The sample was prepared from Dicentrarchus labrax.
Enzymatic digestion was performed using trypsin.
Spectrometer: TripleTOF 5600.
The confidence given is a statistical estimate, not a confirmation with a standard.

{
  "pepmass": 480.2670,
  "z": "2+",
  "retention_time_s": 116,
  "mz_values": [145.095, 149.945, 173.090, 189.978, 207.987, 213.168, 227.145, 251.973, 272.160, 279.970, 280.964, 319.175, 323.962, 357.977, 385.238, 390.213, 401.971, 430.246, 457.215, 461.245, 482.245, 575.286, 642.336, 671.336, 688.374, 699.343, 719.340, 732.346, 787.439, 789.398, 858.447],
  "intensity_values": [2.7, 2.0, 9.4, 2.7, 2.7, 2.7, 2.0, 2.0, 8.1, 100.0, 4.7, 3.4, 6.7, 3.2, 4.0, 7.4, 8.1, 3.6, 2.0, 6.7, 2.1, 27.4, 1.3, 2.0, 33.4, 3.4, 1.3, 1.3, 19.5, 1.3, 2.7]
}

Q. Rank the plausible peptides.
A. TAVINAASGR
Assignment confidence: 0.99

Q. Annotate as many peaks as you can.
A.
a2: 145.10
b2: 173.09
b3: 272.16
y3: 319.18
b4: 385.24
y4: 390.21
y5: 461.25
y6: 575.29
y7-NH3: 671.34
y7: 688.37
y8: 787.44

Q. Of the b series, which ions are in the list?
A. b2, b3 and b4.